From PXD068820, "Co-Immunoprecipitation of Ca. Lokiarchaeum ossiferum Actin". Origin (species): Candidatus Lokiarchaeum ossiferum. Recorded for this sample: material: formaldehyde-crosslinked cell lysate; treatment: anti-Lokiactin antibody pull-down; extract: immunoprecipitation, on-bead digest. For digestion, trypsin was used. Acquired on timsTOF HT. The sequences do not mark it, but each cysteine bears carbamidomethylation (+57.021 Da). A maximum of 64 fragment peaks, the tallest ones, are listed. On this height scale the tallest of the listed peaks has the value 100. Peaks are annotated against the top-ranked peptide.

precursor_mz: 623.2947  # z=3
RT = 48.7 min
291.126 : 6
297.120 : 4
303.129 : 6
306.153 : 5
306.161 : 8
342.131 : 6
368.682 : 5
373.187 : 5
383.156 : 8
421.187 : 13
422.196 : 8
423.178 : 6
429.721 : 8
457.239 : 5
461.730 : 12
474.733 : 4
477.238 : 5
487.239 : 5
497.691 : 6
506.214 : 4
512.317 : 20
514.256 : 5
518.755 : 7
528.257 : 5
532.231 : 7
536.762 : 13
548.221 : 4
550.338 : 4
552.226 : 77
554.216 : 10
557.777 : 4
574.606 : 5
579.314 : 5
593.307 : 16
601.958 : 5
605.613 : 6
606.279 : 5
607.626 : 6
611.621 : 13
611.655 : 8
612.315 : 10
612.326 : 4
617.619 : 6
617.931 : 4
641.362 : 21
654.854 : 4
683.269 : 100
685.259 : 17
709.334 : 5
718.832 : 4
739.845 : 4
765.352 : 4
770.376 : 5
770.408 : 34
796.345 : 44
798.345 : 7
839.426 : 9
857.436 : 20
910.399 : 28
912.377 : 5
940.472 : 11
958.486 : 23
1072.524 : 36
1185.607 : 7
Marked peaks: y2+ (306.161), y3+ (421.187), y4+ (552.226), y5+ (683.269), y5++ (342.131), y6+ (796.345), y7+ (910.399), b4+ (512.317), b5+ (641.362), b6+ (770.408), b7+ (857.436), b8+ (958.486), b9+ (1072.524), b9++ (536.762), b10+ (1185.607), b10++ (593.307), b7-H2O+ (839.426), b8-H2O+ (940.472), b9-NH3++ (528.257), precursor-NH3+++ (617.619), int(STN) (303.129)
Peptide call: ERLIEESTNLMMDMR
Estimated probability: 99%
Taxon: Candidatus Lokiarchaeum; Observed mass: 1866.862 Da